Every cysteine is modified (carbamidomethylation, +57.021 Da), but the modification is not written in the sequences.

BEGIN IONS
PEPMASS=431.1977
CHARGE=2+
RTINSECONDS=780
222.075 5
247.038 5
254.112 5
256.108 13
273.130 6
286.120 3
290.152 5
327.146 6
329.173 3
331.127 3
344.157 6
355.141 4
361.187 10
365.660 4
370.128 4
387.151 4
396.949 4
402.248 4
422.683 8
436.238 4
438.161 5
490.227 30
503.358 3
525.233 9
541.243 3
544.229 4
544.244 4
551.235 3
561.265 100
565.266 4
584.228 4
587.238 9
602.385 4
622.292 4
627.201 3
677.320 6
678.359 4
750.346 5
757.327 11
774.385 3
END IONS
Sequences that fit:
1. NWAEADR [high]
Error: +3.7 ppm
Matched intensity: 54%
Bonds covered: 3 of 6
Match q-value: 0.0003
Source protein: Cysteine--tRNA ligase (cysS, Q57E65)
Location: 469-475
Protein's organism: Brucella abortus
Order not fixed by the main ion series: N1-W2, A5-R7
Explained peaks: 273.130 is a2+, 344.157 is y3-NH3+, 355.141 is b3-NH3+, 361.187 is y3+, 365.660 is y6-NH3++, 387.151 is AEAD internal, 422.683 is precursor-NH3++, 490.227 is y4+, 544.229 is y5-NH3+, 561.265 is y5+

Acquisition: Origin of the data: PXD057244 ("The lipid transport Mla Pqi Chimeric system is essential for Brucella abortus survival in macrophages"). Taxonomy: Brucella abortus. Conditions of this sample: material: cell lysate; extract: Strep-tag affinity pull-down of MpcA (MagStrep XT beads). Protein digestion was performed with trypsin. The mass spectrometer was timsTOF Pro.